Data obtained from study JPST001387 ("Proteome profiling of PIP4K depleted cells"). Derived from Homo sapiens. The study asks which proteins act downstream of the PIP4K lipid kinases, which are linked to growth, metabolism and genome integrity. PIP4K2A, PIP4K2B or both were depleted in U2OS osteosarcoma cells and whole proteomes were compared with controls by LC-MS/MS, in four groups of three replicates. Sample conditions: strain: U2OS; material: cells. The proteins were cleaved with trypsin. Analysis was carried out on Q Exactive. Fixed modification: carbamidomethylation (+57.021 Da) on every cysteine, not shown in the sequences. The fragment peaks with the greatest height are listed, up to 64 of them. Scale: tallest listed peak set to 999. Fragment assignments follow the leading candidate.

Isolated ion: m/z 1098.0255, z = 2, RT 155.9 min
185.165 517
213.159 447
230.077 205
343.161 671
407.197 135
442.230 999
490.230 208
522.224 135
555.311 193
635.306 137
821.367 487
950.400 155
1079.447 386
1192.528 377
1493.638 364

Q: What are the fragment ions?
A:
  185.165 a2
  213.159 b2
  230.077 int. ND
  343.161 int. IND
  407.197 y3
  442.230 b4
  490.230 int. NDLF
  522.224 y4
  555.311 b5
  635.306 y5
  821.367 y7
  950.400 y8
  1079.447 y9
  1192.528 y10

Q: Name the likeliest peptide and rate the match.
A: VINDLFSDVLEEGELDMEK
Confidence: 99%
Close rivals: n/a

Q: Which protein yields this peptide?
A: Anillin (ANLN, Q9NQW6), residues 564 to 582.